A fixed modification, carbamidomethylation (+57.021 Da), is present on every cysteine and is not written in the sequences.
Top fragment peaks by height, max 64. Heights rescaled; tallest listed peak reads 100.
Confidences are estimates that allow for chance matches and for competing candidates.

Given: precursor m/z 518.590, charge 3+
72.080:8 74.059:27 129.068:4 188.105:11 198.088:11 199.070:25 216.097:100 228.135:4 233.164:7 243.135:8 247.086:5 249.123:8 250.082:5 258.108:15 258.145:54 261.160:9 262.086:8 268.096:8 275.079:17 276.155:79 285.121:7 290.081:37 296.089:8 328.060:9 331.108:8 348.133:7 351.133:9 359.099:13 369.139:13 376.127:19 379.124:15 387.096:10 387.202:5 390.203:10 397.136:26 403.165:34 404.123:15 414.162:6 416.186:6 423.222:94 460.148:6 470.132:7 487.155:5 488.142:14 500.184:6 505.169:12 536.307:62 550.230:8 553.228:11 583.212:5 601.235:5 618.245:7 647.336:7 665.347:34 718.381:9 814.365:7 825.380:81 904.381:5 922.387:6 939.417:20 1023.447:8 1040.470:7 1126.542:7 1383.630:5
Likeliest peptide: VAGEAGSEAEHEVLR
Confidence in the match: 0.60
Not ruled out: another sequence or form 0.40
Measured neutral mass: 1552.748 Da
Assigned peaks: imm(V) at 72.08, b3 at 228.14, y10 at 1126.54, y13 at 1383.63

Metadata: The sample: extract: tryptic peptide digest. The peptides come from proteins digested with trypsin. Measured on timsTOF HT.